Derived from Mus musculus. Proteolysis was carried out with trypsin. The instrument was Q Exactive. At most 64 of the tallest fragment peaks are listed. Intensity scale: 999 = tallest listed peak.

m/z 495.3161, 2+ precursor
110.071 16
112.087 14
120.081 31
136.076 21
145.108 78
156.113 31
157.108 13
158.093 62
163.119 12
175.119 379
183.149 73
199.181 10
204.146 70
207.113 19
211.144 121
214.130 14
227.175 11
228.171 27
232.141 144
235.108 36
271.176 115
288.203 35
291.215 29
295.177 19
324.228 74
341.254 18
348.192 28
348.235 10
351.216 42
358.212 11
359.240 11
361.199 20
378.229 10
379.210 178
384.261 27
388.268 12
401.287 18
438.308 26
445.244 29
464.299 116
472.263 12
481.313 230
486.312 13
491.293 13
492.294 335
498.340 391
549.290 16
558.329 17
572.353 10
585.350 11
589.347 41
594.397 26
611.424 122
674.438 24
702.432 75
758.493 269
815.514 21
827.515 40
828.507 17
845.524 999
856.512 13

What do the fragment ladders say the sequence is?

The precursor, m/z 495.3161 with charge state 2+, has neutral mass 988.618 Da.

y ladder, starting at 19.018 for water plus a proton, read from the C-terminus:
y1 175.119: +156.101 = R
y2 288.203: +113.084 = L/I
y3 401.287: +113.084 = L/I
y4 498.340: +97.053 = P
y5 611.424: +113.084 = L/I
y6 758.493: +147.069 = F
Remaining mass between the last y ion and MH+: 231.13 = S with the terminal +144.10

We read the b series from the N-terminus, starting from a proton (1.007):
b1 232.141: +231.134 = S with the terminal +144.10
b2 379.210: +147.069 = F
b3 492.294: +113.084 = L/I
b4 589.347: +97.053 = P
b5 702.432: +113.085 = L/I
b6 815.514: +113.082 = L/I
From the last b ion up to MH+ less water: 156.10 = R

Result: [iTRAQ4plex]-SFLPLLR, 988.619 Da (calculated). Note that the steps do not separate L from I.

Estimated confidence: good, 95%
Close rivals: [iTRAQ4plex]-SFIPLLR (speculative, 5%)
Peak annotations, assuming the first:
498.340,y4
175.119,y1
492.294,b3
758.493,y6
481.313,y4-17
379.210,b2
232.141,b1
611.424,y5
211.144,int(LP)
464.299,a3
271.176,y2-17
145.108,whole tag
702.432,b5
324.228,int(LPL)
183.149,int(LP-28)
204.146,a1
158.093,y1-17
351.216,a2
589.347,b4
288.203,y2
120.081,imm F
384.261,y3-17
594.397,y5-17
674.438,a5
815.514,b6
361.199,b2-18
401.287,y3
112.087,imm R-17
486.312,parent-18^2
157.108,y1-18
227.175,int(LL)
358.212,int(FLP)
199.181,int(LL-28)